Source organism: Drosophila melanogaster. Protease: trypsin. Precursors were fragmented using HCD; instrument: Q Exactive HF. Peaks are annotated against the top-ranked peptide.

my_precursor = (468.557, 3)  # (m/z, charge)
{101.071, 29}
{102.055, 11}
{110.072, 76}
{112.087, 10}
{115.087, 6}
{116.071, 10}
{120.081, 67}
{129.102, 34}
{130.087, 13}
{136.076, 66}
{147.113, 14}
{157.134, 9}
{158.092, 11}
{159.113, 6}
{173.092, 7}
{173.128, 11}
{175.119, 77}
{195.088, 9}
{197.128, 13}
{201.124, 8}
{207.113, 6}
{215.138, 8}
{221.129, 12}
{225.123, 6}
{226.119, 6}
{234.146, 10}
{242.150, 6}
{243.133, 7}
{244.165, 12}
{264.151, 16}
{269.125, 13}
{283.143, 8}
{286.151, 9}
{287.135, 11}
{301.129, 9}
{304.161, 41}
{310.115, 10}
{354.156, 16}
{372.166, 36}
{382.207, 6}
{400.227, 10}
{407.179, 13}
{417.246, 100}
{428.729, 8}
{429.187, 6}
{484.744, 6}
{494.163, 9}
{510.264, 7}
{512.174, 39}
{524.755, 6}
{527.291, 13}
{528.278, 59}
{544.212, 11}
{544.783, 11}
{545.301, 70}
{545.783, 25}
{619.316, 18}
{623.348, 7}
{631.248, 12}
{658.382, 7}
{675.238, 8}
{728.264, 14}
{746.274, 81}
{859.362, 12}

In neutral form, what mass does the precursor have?
The m/z less the proton mass (1.00728), all multiplied by 3, is 1402.649 Da.

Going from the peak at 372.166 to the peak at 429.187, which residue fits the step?
For a gap of 57.021, the match is glycine (G), with residue mass 57.021.

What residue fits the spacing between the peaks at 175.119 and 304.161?
Between the peaks lies a gap of 129.042, matching glutamate (E), for which the residue mass is 129.043.

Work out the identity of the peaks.
immonium Q at 101.071 | immonium E at 102.055 | immonium H at 110.072 | immonium R-NH3 at 112.087 | immonium Y at 136.076 | y1-NH3 at 158.092 | y1 at 175.119 | HG internal at 195.088 | a2 at 207.113 | LE-CO internal at 215.138 | LE-H2O internal at 225.123 | LQ internal at 242.150 | LE internal at 243.133 | y4-H2O(2+) at 264.151 | y2-H2O at 286.151 | y2-NH3 at 287.135 | YH internal at 301.129 | y2 at 304.161 | HGD internal at 310.115 | b3-H2O at 354.156 | b3 at 372.166 | y3 at 417.246 | b4 at 429.187 | y4-H2O at 527.291 | y4-NH3 at 528.278 | b5 at 544.212 | y4 at 545.301 | b6 at 631.248 | y5 at 658.382 | b7-H2O at 728.264 | b7 at 746.274 | b8 at 859.362

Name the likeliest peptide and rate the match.
AYHGDSDLQLER
Probability correct: 99%

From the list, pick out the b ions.
b3, b4, b5, b6, b7 and b8.

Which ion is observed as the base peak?
The signal at m/z 417.246 is annotated y3: the last 3 residues (LER), charge 1+.

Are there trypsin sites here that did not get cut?
Zero.